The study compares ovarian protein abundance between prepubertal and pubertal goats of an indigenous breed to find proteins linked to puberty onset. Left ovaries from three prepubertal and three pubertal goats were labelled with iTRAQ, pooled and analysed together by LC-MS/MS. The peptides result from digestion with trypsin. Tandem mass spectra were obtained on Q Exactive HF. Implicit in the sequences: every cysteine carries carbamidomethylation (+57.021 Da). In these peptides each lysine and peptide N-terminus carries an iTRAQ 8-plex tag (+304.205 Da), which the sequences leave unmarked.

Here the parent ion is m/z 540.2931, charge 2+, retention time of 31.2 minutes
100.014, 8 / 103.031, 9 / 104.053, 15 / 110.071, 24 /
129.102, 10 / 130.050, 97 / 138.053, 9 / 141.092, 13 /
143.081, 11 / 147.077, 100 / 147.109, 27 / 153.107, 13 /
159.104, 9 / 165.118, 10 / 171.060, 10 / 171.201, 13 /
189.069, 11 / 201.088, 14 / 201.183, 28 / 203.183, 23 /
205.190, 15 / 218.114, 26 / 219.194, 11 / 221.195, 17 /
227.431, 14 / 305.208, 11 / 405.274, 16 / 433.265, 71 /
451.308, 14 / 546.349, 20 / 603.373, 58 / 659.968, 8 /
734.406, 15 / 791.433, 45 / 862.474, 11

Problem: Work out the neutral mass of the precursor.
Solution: Applying (m/z − 1.00728) × 2 yields 1078.572 Da.

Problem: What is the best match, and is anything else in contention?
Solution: QLGMGAAQ
Conf.: secure, 99%

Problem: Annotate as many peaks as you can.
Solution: 147.077 y1+, 130.050 y1-NH3+, 433.265 b1+, 603.373 b3+, 791.433 b5+, 218.114 y2+, 546.349 b2+, 405.274 a1+, 734.406 b4+, 104.053 imm. M, 201.088 y2-NH3+, 305.208 intact tag, 143.081 int AA, 862.474 b6+, 189.069 int GM

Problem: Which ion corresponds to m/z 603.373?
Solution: At m/z 603.373: b3+, corresponding to the first 3 residues (QLG), charge 1+.

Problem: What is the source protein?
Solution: L-serine dehydratase/L-threonine deaminase (SDS, A0A452FKE1), residues 319 to 326; number of other genes with the same peptide: 1.

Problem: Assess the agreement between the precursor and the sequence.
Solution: A theoretical m/z of 540.2947 puts the error at -2.9 ppm.